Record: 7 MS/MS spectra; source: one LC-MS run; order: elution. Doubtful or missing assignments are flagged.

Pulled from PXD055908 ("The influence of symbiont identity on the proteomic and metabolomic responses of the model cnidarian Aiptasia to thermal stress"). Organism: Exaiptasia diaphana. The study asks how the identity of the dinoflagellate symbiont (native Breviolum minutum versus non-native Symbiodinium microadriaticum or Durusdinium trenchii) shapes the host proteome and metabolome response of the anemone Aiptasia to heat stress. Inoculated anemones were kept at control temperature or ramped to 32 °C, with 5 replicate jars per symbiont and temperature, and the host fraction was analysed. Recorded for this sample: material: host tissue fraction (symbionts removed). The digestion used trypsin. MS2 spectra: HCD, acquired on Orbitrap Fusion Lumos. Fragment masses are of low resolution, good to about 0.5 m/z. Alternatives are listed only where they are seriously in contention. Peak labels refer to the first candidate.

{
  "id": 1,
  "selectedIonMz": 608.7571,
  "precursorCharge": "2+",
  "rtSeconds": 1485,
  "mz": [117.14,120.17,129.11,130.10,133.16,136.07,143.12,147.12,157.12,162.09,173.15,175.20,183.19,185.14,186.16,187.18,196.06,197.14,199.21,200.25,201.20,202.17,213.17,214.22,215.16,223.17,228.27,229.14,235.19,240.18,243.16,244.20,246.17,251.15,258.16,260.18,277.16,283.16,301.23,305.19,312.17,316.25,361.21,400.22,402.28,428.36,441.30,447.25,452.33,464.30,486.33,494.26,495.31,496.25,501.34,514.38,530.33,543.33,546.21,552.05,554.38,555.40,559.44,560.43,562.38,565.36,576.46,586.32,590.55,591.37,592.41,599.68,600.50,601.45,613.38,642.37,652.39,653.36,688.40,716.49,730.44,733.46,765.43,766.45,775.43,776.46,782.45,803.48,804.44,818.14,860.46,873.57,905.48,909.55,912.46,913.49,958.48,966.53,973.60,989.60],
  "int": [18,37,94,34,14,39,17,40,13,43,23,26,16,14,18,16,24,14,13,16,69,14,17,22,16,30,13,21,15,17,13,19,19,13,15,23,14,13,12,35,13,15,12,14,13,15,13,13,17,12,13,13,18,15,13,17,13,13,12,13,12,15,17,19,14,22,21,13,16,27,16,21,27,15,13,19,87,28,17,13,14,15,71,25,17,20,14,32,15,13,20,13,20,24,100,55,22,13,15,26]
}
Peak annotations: y1 at 175.20, y3 at 464.30, y5 at 652.39, y6 at 765.43, y7 at 912.46, b2 at 305.19, b3 at 452.33, y3-NH3 at 447.25, a1 at 117.14, a2 at 277.16, y4 or b4 at 565.36, immonium F at 120.17, y5 M+1 at 653.36, y6 M+1 at 766.45
Best candidate: [Carbamidomethyl]-SC[Carbamidomethyl]FISTC[Carbamidomethyl]ER
Certainty: 85%
Bonds covered: 5 of 8
Order not fixed by the main ion series: S1-C2, S5-T6, C7-E8

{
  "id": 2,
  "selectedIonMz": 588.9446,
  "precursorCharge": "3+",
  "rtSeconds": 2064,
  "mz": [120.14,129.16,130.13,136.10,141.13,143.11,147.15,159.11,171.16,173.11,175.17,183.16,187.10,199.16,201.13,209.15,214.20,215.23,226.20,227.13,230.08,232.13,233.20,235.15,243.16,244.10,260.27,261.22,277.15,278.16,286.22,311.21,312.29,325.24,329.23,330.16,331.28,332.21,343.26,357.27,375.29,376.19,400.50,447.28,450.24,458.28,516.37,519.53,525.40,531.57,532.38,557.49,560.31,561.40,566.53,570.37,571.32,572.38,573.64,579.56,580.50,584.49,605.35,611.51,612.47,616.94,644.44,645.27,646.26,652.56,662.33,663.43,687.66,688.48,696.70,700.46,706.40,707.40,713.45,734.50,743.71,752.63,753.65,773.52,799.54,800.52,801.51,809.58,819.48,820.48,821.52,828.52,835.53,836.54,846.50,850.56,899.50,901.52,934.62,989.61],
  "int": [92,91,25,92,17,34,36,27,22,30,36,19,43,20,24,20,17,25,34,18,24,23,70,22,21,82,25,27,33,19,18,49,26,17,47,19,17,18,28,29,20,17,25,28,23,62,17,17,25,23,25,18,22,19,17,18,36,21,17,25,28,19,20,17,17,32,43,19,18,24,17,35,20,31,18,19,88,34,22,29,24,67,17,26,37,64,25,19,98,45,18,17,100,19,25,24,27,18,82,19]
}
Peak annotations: y1 at 175.17, y2 at 232.13, y4 at 458.28, y5 at 644.44, y6 at 773.52, y7 at 901.52, y10^2 at 616.94, y11^2 at 652.56, y13^2 at 752.63, b2 at 261.22, b5 at 532.38, b7^2 at 375.29, y2-H2O at 214.20, y3-H2O at 343.26, b2-H2O at 243.16, a2 at 233.20, immonium F at 120.14, immonium W at 159.11, y5 M+1 at 645.27
Best candidate: FLEAAGC[Carbamidomethyl]NKEWPEGR as its M+1 isotope
Certainty: 99%
Bonds covered: 10 of 14
Protein match: Arginine kinase (A0A913Y1U4)
Order not fixed by the main ion series: F1-L2, E3-A4, G6-C7, P12-E13

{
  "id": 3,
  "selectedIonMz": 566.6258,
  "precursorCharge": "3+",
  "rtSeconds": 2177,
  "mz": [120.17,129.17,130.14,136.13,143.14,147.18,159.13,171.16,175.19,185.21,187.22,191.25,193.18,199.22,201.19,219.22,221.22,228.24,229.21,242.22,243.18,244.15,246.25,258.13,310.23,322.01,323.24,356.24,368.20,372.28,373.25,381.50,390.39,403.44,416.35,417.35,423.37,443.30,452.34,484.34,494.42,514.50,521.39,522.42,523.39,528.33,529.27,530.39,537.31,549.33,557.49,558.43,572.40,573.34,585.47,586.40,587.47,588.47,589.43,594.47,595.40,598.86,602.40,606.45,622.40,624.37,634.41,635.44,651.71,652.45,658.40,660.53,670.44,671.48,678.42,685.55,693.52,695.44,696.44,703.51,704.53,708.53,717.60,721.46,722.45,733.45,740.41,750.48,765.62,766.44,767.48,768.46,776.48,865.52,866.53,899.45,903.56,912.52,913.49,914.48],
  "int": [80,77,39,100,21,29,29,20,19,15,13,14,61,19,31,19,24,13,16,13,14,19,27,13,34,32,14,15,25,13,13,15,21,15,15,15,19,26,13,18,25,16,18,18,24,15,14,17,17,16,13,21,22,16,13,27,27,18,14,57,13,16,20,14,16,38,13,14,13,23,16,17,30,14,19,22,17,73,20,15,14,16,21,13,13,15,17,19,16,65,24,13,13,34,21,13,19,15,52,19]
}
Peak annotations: y1 at 147.18, y2 at 310.23, y3 at 423.37, y4 at 494.42, y5 at 622.40, y6 at 750.48, y7 at 865.52, b1 at 129.17, b2 at 228.24, b3 at 356.24, b4 at 484.34, b5 at 670.44, b5-H2O at 652.45, b12^2 or y12-H2O^2 at 776.48, immonium Y at 136.13, immonium W at 159.13, b5 M+1 at 671.48, y7 M+1 at 866.53
Best candidate: [Carbamidomethyl]-AVKQWYDQQAIYK
Certainty: 80%

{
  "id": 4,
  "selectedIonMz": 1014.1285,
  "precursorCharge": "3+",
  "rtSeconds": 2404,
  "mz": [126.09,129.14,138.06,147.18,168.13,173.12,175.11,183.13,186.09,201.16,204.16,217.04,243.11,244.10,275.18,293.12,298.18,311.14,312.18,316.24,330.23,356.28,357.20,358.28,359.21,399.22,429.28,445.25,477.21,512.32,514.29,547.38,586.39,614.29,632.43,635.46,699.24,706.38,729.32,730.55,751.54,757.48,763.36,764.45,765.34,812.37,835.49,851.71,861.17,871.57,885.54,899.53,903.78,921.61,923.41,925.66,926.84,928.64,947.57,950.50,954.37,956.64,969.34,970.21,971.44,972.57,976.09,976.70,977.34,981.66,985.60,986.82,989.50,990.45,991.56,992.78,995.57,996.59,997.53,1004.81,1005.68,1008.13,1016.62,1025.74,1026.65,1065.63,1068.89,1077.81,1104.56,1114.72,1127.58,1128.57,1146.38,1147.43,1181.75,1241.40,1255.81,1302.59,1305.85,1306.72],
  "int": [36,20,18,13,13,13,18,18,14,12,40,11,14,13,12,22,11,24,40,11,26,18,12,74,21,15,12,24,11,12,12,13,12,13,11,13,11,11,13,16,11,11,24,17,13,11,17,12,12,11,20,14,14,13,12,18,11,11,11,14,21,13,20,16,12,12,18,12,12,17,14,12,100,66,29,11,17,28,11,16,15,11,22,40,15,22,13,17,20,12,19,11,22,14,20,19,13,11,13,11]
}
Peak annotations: y1 at 147.18, y2 at 204.16, y4 at 358.28, y5 at 445.25, y7 at 706.38, y8 at 763.36, y10 at 989.50, y11 at 1104.56, y15^2 at 757.48, y19^2 at 956.64, y21^2 at 1077.81, y23^2 at 1181.75, y25^2 at 1305.85, b2 at 201.16, b3 at 330.23, b4 at 429.28, b8 at 885.54, b10 at 1127.58, b16^2 at 835.49, b17^2 at 899.53, b19^2 at 1025.74, y1-H2O at 129.14, b2-H2O at 183.13, b3-H2O at 312.18, b5-H2O at 512.32, y4 M+1 at 359.21, y10 M+1 at 990.45, b10 M+1 at 1128.57
Best candidate: ISEVTFAHELGHGFGSQHDPEGTC[Carbamidomethyl]SPGGK as its M+2 isotope
Certainty: 98%
Bonds covered: 17 of 28
Protein match: ADAM10 endopeptidase (A0A913XV00)
Order not fixed by the main ion series: I1-S2, T5-F6, A7-H8, E9-L10, G11-F14, G15-S16, P20-E21, T23-C24, P26-G27

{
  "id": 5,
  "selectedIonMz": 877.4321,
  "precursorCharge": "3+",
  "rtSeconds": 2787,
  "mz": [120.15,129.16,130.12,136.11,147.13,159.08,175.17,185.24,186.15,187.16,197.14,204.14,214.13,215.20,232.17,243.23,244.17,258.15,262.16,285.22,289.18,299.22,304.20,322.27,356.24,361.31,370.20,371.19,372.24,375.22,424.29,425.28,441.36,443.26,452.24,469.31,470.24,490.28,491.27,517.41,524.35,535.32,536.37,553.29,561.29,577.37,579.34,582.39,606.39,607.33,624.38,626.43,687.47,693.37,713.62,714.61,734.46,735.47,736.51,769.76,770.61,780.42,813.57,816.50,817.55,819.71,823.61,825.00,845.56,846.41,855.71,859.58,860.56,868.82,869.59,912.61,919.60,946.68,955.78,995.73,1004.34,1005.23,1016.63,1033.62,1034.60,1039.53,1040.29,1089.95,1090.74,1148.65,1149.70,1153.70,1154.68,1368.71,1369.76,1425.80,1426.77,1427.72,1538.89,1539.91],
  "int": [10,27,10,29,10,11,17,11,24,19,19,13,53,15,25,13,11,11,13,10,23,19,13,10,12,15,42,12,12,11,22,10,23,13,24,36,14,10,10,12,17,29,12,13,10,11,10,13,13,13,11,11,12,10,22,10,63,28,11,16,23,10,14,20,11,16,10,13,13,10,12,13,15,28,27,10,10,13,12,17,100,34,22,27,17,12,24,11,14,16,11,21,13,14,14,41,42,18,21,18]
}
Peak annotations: y1 at 175.17, y2 at 262.16, y3 at 361.31, y4 at 524.35, y6 at 734.46, y8 at 919.60, y9 at 1033.62, y9^2 at 517.41, y10 at 1148.65, y12 at 1368.71, y13 at 1425.80, y13^2 at 713.62, y14 at 1538.89, y15^2 at 819.71, y18^2 at 955.78, y19^2 at 1004.34, y20^2 at 1039.53, b2 at 232.17, b3 at 289.18, b4 at 452.24, b5 at 553.29, b6 at 624.38, y7-NH3 at 845.56, y9-NH3 at 1016.63, b2-H2O at 214.13, a2 at 204.14, a8 at 780.42, a7 or y20^3 at 693.37, immonium Y at 136.11, y6 M+1 at 735.47, y9 M+1 at 1034.60, y10 M+1 at 1149.70, y12 M+1 at 1369.76, y13 M+1 at 1426.77, y14 M+1 at 1539.91
Best candidate: [Carbamidomethyl]-SSGYTAPSNAVIGGYDNGKPLYVSR
Certainty: 70%

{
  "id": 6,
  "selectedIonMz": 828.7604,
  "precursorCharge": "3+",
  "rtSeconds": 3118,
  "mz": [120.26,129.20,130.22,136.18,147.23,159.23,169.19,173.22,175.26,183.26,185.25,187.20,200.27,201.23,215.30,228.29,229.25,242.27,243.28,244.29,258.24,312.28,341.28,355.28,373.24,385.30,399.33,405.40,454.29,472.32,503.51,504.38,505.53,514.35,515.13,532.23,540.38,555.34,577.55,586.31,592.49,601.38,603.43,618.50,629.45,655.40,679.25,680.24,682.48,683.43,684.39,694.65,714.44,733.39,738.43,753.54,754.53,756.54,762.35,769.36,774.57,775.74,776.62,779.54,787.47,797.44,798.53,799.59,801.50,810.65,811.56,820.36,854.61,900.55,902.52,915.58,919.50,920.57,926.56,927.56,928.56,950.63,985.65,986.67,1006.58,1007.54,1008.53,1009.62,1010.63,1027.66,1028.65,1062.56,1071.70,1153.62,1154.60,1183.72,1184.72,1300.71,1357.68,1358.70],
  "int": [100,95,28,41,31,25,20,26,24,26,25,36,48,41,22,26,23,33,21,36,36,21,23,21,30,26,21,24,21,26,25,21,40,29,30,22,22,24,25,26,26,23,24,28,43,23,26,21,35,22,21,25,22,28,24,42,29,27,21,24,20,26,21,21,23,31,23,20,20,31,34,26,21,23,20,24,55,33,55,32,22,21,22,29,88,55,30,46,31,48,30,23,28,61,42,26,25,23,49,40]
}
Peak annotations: y1 at 147.23, y4 at 503.51, y5 at 618.50, y6 at 733.39, y8 at 919.50, y9 at 1006.58, y10 at 1153.62, y10^2 at 577.55, y11 at 1300.71, y12 at 1357.68, y14^2 at 779.54, b3 at 341.28, b6 at 655.40, b7 at 756.54, b9 at 926.56, b10 at 1027.66, b12 at 1183.72, b12^2 at 592.49, b16^2 at 811.56, y1-H2O at 129.20, y5-NH3 at 601.38, y8-NH3 at 902.52, b7-H2O at 738.43, b10-H2O at 1009.62, a2 at 200.27, b2 or b4^2 at 228.29, immonium F at 120.26, y8 M+1 at 920.57, b9 M+1 at 927.56, y9 M+1 at 1007.54, b10-H2O M+1 at 1010.63, b10 M+1 at 1028.65, y10 M+1 at 1154.60, y12 M+1 at 1358.70
Best candidate: KVINAETAVTVGFFSGEDDDLKK as its M+1 isotope
Certainty: 99%
Bonds covered: 15 of 22
Protein match: Protein disulfide-isomerase (A0A913YKW8)
Order not fixed by the main ion series: K1-I3, N4-E6, A8-V9, D20-K22

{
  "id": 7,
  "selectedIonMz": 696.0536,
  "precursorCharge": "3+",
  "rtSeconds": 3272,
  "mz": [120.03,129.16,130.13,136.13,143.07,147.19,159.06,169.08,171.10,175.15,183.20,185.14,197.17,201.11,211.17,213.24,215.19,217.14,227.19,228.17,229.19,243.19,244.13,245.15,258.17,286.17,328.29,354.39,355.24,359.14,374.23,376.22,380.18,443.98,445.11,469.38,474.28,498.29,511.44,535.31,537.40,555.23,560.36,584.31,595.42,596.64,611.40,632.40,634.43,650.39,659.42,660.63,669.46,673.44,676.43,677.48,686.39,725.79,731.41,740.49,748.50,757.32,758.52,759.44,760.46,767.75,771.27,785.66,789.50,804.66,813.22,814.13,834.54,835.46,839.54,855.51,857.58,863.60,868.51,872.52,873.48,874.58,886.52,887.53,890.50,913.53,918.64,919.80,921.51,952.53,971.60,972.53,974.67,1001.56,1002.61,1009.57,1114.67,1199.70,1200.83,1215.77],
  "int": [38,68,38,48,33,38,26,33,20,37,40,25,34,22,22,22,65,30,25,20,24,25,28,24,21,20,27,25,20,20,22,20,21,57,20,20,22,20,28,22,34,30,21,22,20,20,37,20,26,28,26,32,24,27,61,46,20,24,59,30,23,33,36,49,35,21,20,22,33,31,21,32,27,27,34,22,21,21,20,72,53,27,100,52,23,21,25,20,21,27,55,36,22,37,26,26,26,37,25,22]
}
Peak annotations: y1 at 147.19, y3 at 376.22, y7 at 676.43, y8 at 789.50, y9 at 886.52, y9^2 at 443.98, y10 at 1001.56, y11 at 1114.67, y15^2 at 771.27, b7 at 759.44, b8 at 872.52, b9 at 971.60, b11 at 1199.70, y1-H2O at 129.16, y4-NH3 at 474.28, y7-NH3 at 659.42, y9-H2O at 868.51, b17^2 or b8-NH3 at 855.51, y9 M+1 at 887.53, b9 M+1 at 972.53, y10 M+1 at 1002.61, b11 M+1 at 1200.83
Best candidate: KITDSVDLVLDPLGGADTKK as its M+1 isotope
Certainty: 99%
Bonds covered: 10 of 19
Protein match: Enoyl reductase (ER) domain-containing protein (A0A913XHW3)
Order not fixed by the main ion series: K1-S5, V6-D7, G14-D17, T18-K19